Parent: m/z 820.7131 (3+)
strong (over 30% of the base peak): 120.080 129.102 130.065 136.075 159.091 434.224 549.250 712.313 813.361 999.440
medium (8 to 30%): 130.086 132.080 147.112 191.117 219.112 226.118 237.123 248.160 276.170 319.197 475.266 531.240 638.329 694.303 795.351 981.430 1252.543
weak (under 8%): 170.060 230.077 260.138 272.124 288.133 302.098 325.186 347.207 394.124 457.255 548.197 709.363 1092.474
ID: AFKQYANDNGVD[-18.0106]GVWTYDDATK
ID confidence: 0.85
Molecular formula: C110H154N28O37
Monoisotopic mass: 2459.1030 Da
Mass error: +5.9 ppm
Cleavages seen: 14 of 21
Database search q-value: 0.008
Labelled peaks:
mz,ion
159.091,Imm-W
129.102,y1-H2O
549.250,y5
813.361,y7
999.440,y8
712.313,y6
120.080,Imm-F
434.224,y4
136.075,Imm-Y
191.117,a2
319.197,y3
248.160,y2
981.430,y8-H2O
795.351,y7-H2O
475.266,b4
147.112,y1
694.303,y6-H2O
1252.543,y11
638.329,b5
531.240,y5-H2O
219.112,b2
130.086,y1-NH3
276.170,int(FK)
288.133,int(WT)
230.077,int(ND)
709.363,b6
394.124,int(YDD)
457.255,b4-H2O
347.207,b3
302.098,int(DDA)
1092.474,b10-NH3
260.138,int(WT-CO)

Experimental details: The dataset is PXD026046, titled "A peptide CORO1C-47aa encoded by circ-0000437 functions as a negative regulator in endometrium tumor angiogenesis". The sample was sourced from Homo sapiens. Recorded for this sample: strain: HEC-1-B; material: cells; treatment: anti-HA immunoprecipitation. Digestion enzyme: trypsin. The measurements used LTQ Orbitrap Elite as the mass spectrometer and HCD for fragmentation.